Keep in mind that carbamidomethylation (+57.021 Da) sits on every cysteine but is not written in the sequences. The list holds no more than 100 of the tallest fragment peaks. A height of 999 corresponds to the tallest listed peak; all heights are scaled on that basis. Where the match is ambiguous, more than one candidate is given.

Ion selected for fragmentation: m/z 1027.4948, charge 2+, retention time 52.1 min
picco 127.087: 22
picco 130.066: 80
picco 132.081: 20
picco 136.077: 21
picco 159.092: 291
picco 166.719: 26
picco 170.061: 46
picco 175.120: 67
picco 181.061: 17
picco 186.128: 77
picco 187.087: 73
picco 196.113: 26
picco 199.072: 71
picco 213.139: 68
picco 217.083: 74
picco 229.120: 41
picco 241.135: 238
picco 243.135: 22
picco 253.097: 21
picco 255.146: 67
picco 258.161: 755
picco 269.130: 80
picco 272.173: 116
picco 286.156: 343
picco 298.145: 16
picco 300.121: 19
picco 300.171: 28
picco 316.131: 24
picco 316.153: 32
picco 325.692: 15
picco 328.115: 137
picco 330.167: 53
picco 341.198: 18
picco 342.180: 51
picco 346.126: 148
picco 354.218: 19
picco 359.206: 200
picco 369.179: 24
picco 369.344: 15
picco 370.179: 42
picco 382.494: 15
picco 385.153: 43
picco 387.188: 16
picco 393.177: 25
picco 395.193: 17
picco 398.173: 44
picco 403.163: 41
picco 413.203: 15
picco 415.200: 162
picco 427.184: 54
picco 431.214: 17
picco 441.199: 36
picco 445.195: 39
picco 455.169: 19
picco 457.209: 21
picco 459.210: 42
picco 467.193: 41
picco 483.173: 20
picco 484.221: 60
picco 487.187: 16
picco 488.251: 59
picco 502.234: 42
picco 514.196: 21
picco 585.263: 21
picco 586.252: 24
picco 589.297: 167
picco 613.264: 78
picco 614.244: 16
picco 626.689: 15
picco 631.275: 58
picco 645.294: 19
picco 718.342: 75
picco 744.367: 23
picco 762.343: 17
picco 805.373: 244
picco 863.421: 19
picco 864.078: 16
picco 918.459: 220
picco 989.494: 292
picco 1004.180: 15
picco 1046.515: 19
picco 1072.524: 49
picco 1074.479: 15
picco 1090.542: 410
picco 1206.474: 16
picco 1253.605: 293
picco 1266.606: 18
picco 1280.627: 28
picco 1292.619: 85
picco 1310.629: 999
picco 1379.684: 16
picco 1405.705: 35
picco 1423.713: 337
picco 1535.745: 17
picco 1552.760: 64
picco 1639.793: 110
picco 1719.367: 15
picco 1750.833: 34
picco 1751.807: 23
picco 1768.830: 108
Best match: WVESEIGYTALSETESPR
Confidence in the match: 99%
Modified residues: none
Elemental formula: C90H136N22O33
Backbone bonds with an ion: 16 of 17
Neutral mass: 2052.975 Da
Order taken from the database: W1-V2
Fragment ions:
* 136.077 = immonium Y
* 159.092 = immonium W
* 175.120 = y1
* 199.072 = int. ES-H2O
* 217.083 = int. ES
* 229.120 = int. VE
* 243.135 = int. EI
* 255.146 = y2-NH3
* 258.161 = a2
* 272.173 = y2
* 286.156 = b2
* 316.153 = int. VES
* 328.115 = int. ESE-H2O
* 330.167 = int. SEI
* 341.198 = y3-H2O
* 342.180 = y3-NH3
* 346.126 = int. ESE
* 359.206 = y3
* 387.188 = int. SEIG
* 393.177 = int. GYTA
* 415.200 = b3
* 431.214 = int. LSET
* 445.195 = int. VESE
* 459.210 = int. ESEI
* 484.221 = b4-H2O
* 488.251 = y4
* 502.234 = b4
* 589.297 = y5
* 613.264 = b5-H2O
* 631.275 = b5
* 718.342 = y6
* 744.367 = b6
* 805.373 = y7
* 918.459 = y8
* 989.494 = y9
* 1072.524 = y10-H2O
* 1090.542 = y10
* 1253.605 = y11
* 1292.619 = y12-H2O
* 1310.629 = y12
* 1405.705 = y13-H2O
* 1423.713 = y13
* 1552.760 = y14
* 1639.793 = y15
* 1750.833 = y16-H2O
* 1751.807 = y16-NH3
* 1768.830 = y16

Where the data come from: Species sampled: Homo sapiens. Sample conditions: clinical group: histologically normal; time: adult; material: liver; extract: basic reversed-phase peptide fractionation; method: basic reversed-phase fractionation, LTQ Orbitrap Velos; fraction: 02. Fragmentation = HCD.